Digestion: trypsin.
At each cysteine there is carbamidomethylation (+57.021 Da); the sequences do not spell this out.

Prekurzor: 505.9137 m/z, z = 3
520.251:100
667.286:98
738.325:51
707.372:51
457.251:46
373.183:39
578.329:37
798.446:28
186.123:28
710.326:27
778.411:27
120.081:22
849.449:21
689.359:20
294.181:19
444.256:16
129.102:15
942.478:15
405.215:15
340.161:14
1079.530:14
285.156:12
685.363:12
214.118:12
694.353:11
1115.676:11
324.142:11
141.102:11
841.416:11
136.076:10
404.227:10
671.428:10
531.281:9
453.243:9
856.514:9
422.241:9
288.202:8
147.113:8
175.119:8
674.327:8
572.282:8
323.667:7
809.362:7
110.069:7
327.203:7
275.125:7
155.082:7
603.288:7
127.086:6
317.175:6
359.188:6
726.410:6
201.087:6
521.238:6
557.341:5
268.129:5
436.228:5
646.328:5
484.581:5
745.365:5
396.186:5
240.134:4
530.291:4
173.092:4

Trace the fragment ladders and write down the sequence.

Precursor (3+) at m/z 505.9137: neutral mass 1514.719 Da.

Series: y; read from: C-terminus; start: water plus a proton (19.018):
y1 147.113: +128.095 = K
y2 294.181: +147.068 = F
y3 422.241: +128.060 = Q
y ion 578.329: +156.088 = tentatively R, or G + V, order unknown
y ion 707.372: +129.043 = E
y ion 778.411: +71.039 = A
y ion 849.449: +71.038 = A
Last y -> MH+ (whole peptide): 666.28 = a gap, left open

b series, read from the N-terminus, beginning at a proton (1.007):
b ion 373.183: +372.176 = maybe W + W
b ion 520.251: +147.068 = F
b ion 667.286: +147.035 = M(+15.99)
b ion 738.325: +71.039 = A
b ion 809.362: +71.037 = A

Sequence with mass gaps: {372.176}FM[+15.9949]AAE{156.088}QFK.

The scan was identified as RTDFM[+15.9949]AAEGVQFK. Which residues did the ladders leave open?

372.176 Da is RTD, whose residues add up to 372.176.
156.088 Da is GV, whose residues add up to 156.090.
Calculated mass 1514.719 Da; observed 1514.719 Da.

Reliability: 99%
Ion assignments: y1 (147.11) | y2 (294.18) | y3 (422.24) | y5 (578.33) | y6 (707.37) | y7 (778.41) | y8 (849.45) | y10++ (572.28) | b3 (373.18) | b4 (520.25) | b5 (667.29) | b6 (738.33) | b7 (809.36) | y1-H2O (129.10) | y3-H2O (404.23) | y3-NH3 (405.22) | y6-H2O (689.36) | b5-CH4SO (603.29) | b6-CH4SO (674.33) | b7-CH4SO (745.37) | a6 (710.33) | precursor-CH4SO+++ (484.58) | internal-AE-CO (173.09) | internal-AE (201.09) | internal-GVQ (285.16) | F immonium (120.08)